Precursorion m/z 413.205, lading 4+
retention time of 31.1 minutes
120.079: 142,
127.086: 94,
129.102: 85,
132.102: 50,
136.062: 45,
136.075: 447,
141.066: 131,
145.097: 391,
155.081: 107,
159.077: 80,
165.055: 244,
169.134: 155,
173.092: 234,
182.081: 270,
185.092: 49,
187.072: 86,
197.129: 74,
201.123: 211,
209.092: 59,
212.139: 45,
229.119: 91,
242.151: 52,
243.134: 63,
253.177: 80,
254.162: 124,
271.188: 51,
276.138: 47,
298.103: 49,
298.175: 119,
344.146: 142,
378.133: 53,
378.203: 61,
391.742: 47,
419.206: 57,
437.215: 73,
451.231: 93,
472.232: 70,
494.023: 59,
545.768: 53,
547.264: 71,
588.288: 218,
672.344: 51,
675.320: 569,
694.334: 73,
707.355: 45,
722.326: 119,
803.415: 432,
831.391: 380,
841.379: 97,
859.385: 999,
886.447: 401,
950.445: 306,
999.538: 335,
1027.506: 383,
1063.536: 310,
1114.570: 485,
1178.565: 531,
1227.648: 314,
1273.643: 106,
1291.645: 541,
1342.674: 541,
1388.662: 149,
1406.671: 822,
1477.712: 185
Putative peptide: ATADLDLM(+15.99)KSHRFE - very high
Chemical formula: C70H112N20O24S
Theoretical neutral mass: 1648.7879 Da
Matched intensity: 61%
Bond coverage: 10 of 13
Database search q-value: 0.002
Protein match: Anion exchange protein 2 (SLC4A2, P04920)
Protein positions: 266-279
Organism: Homo sapiens
Order taken from the database: A1-T2, R12-E14
Annotation:
* 451.231 = y(3)
* 588.288 = y(4)
* 675.320 = y(5)
* 803.415 = y(6)
* 950.445 = y(7)
* 1063.536 = y(8)
* 1178.565 = y(9)
* 1291.645 = y(10)
* 1406.671 = y(11)
* 1477.712 = y(12)
* 173.092 = b(2)
* 886.447 = y(7)-CH4SO
* 999.538 = y(8)-CH4SO
* 1114.570 = y(9)-CH4SO
* 1227.648 = y(10)-CH4SO
* 1273.643 = y(10)-H2O
* 1342.674 = y(11)-CH4SO
* 1388.662 = y(11)-H2O
* 155.081 = b(2)-H2O
* 145.097 = a(2)
* 159.077 = int(AD-CO)
* 187.072 = int(AD)
* 201.123 = int(DL-CO)
* 229.119 = int(DL)
* 276.138 = int(M(+15.99)K)
* 344.146 = int(DLD)
* 120.079 = immonium F

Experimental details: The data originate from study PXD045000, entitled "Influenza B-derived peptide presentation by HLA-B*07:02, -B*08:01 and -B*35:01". Species sampled: Homo sapiens. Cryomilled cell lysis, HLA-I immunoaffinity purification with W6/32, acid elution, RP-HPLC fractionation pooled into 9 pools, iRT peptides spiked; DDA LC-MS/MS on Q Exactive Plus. Sample details: strain: C1R.B*35:01; material: B-lymphoblastoid cells; genotype: transfected with HLA-B*35:01; treatment: uninfected; extract: HLA class I peptides immunopurified with W6/32 antibody; fraction: pool 8. Keep in mind that nobody digested this sample with a protease before measuring it.